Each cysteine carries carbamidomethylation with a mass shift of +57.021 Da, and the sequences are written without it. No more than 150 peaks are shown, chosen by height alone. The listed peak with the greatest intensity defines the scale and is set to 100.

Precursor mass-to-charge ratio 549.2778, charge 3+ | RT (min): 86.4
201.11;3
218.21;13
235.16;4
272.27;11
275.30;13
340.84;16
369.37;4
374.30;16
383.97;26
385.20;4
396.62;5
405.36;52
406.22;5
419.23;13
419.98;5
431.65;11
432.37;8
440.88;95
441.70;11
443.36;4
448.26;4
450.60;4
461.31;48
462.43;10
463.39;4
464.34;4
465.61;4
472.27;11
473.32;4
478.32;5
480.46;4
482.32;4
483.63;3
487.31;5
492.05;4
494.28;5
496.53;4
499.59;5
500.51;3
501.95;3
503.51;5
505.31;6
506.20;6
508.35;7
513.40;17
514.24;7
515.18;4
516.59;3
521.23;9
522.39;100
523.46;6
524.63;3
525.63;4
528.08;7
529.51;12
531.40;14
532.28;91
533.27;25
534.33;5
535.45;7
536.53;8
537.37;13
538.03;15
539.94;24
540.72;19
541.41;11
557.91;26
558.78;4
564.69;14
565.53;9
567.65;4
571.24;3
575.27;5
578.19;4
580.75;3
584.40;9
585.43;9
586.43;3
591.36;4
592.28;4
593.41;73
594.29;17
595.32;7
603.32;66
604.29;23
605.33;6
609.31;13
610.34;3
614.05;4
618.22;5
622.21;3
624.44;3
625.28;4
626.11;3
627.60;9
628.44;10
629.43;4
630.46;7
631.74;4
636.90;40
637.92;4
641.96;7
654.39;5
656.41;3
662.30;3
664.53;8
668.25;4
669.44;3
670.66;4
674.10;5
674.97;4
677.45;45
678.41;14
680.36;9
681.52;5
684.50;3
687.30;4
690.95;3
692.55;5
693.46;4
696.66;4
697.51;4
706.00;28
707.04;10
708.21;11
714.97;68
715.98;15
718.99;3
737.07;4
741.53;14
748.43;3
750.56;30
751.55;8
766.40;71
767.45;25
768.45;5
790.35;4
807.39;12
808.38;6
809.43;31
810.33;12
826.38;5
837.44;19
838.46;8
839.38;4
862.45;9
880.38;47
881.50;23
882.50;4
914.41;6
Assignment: HVSVADAEAYAASVGAK, probability 0.99
Monoisotopic mass: 1644.8107 Da
Mass error: +0.5 ppm
Share of listed intensity explained: 62%
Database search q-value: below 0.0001
From protein: Ras-related protein Rab-21 (CGI_10008385, K1PDE3)
Protein positions: 132-148
Peaks accounted for: 218.21 is y2, 275.30 is y3, 374.30 is y4, 461.31 is y5, 532.28 is y6, 603.32 is y7, 766.40 is y8, 383.97 is y8^2+, 837.44 is y9, 419.23 is y9^2+, 494.28 is b5, 609.31 is b6, 680.36 is b7, 340.84 is b7^2+, 809.43 is b8, 405.36 is b8^2+, 880.38 is b9, 440.88 is b9^2+, 522.39 is b10^2+, 557.91 is b11^2+, 593.41 is b12^2+, 636.90 is b13^2+, 714.97 is b15^2+, 750.56 is b16^2+, 513.40 is b10-H2O^2+, 584.40 is b12-H2O^2+, 677.45 is b14-H2O^2+, 741.53 is b16-H2O^2+, 462.43 is y5 M+1, 533.27 is y6 M+1, 604.29 is y7 M+1, 610.34 is b6 M+1, 681.52 is b7 M+1, 767.45 is y8 M+1, 810.33 is b8 M+1, 838.46 is y9 M+1, 881.50 is b9 M+1

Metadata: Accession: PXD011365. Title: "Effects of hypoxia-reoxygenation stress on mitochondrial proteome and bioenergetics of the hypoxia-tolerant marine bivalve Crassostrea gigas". Organism(s): Magallana gigas. Sample conditions: material: gill mitochondria; extract: phosphoprotein-enriched mitochondrial proteins. The proteins had been digested by trypsin. Fragmentation technique: CID. Low-resolution MS/MS; allow 0.5 m/z on fragment masses.